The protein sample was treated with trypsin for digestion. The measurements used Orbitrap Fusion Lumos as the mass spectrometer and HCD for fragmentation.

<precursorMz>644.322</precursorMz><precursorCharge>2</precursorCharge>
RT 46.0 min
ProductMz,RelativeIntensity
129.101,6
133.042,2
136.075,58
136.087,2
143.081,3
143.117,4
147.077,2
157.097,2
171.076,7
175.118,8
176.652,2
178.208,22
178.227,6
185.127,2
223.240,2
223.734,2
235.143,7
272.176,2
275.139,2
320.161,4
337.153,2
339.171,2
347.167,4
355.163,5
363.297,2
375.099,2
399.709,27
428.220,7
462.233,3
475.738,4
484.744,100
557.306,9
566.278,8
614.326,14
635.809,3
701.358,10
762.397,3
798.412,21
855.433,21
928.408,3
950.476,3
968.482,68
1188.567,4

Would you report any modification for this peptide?
Yes. What should be reported: oxidation on P4.

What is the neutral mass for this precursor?
The neutral mass is 1286.629 Da, from (m/z − 1.00728) × 2.

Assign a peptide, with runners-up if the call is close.
VGYP[+15.9949]GPSGPLGDR
Confidence: 0.90
Other possibilities: nothing close

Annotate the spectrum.
129.101 (a2), 136.075 (imm(Y)), 143.081 (internal P[+15.9949]G-CO), 157.097 (b2), 171.076 (internal P[+15.9949]G), 175.118 (y1), 320.161 (b3), 347.167 (y3), 355.163 (internal P[+15.9949]GPS), 399.709 (y8(2+)), 428.220 (y9(2+)), 475.738 (y10-H2O(2+)), 484.744 (y10(2+)), 557.306 (y5), 566.278 (y11(2+)), 614.326 (y6), 635.809 (parent-NH3(2+)), 701.358 (y7), 798.412 (y8), 855.433 (y9), 950.476 (y10-H2O), 968.482 (y10), 1188.567 (y12)

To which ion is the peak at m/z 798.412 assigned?
m/z 798.412 is labelled y8, which refers to the last 8 residues (PSGPLGDR), charge 1+.

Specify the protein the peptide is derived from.
Complement C1q subcomponent subunit A (ADIC, A0A3B0INW9), residues 82 to 94; number of other genes with the same peptide: 1.

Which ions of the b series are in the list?
b2 and b3.

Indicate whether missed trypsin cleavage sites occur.
No site was missed.